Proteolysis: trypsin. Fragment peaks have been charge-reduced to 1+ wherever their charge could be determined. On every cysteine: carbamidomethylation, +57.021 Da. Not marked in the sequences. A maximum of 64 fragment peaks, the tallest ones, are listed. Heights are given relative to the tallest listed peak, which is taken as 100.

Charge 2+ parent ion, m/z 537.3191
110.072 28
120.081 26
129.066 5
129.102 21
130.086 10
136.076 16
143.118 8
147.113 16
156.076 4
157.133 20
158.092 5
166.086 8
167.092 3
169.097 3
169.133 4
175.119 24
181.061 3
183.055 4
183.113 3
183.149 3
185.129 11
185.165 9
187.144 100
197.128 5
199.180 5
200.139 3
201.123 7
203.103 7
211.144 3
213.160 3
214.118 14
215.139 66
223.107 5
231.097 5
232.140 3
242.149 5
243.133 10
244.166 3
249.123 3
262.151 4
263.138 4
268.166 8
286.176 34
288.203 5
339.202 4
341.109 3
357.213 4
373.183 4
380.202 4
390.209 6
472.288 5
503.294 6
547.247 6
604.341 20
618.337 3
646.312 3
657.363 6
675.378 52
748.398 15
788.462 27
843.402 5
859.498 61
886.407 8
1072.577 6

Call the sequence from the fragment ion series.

The neutral mass calculated from the precursor m/z 537.3191 and charge 2+ is 1072.624 Da.

The y ladder begins at 19.018 (water plus a proton) and is read from the C-terminus:
y1 175.119: +156.101 = R
y2 262.151: +87.032 = S
y3 390.209: +128.058 = Q
y4 503.294: +113.085 = L/I
y5 604.341: +101.047 = T
y6 675.378: +71.037 = A
y7 788.462: +113.084 = L/I
y8 859.498: +71.036 = A
Subtracting the last y ion from MH+: 214.13 = a gap that fits L/I + T (order open)

The b series goes from the N-terminus, and its starting value is a proton (1.007):
b2 215.139: +214.132 = a gap that fits L/I + T (order open)
b3 286.176: +71.037 = A

Together the steps give (214.132 Da)ALATLQSR, with each open stretch written as its mass. L is written for L/I.

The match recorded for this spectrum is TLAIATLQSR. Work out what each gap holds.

TL weighs 214.132, for the gap of 214.132.
The whole peptide comes to 1072.624 Da, against 1072.624 measured.

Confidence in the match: high, 99%
Marked peaks:
- 175.119: y1
- 262.151: y2
- 390.209: y3
- 503.294: y4
- 604.341: y5
- 675.378: y6
- 788.462: y7
- 859.498: y8
- 215.139: b2
- 286.176: b3
- 158.092: y1-NH3
- 373.183: y3-NH3
- 657.363: y6-H2O
- 197.128: b2-H2O
- 268.166: b3-H2O
- 187.144: a2
- 157.133: LA-CO internal
- 185.129: LA internal
- 242.149: LQ internal
- 357.213: AIAT internal